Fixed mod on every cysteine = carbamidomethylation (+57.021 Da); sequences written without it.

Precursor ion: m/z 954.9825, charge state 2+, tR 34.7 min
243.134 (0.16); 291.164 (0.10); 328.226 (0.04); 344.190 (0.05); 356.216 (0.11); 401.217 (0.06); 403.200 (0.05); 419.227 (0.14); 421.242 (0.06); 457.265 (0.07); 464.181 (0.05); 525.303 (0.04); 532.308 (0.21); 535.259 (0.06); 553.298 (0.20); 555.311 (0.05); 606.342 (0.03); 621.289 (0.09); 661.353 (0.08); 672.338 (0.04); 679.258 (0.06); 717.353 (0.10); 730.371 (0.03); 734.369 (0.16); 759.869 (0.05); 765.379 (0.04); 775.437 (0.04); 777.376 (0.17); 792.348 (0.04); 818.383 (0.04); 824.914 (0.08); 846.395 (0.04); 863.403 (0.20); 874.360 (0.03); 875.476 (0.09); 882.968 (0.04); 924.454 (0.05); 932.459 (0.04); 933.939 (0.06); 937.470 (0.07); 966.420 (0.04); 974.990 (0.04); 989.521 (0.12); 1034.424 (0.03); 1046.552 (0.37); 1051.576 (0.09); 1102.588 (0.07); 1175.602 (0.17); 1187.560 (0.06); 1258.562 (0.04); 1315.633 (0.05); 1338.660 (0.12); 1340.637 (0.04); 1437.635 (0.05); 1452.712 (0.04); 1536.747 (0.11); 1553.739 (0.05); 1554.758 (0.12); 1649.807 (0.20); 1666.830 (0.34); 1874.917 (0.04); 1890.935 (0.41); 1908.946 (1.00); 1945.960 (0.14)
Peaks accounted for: 243.13 b2, 291.16 y3, 328.23 a3, 356.22 b3, 401.22 y4-18, 419.23 y4, 457.27 b4, 464.18 int NYEG, 532.31 y5, 553.30 b5-18, 661.35 y6, 717.35 b6-17, 734.37 b6, 777.38 y14(2+), 824.91 y15-18(2+), 846.40 b7-17, 863.40 b7, 875.48 y8, 989.52 y9, 1046.55 y10, 1175.60 y11, 1338.66 y12, 1452.71 y13, 1536.75 y14-17, 1553.74 y14, 1649.81 y15-17, 1666.83 y15, 1908.95 precursor
Likeliest peptide: EIITNYEGNTLELQGSK - firm, 99%
Mass error: +1.5 ppm
Bonds covered: 12 of 16
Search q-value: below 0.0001
Protein's organism: Flavobacterium johnsoniae
Observed mass: 1907.950 Da

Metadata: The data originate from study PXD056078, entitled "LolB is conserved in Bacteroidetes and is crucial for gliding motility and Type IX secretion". Sample organism: Flavobacterium johnsoniae. The proteins had been digested by trypsin. The data come from timsTOF Pro.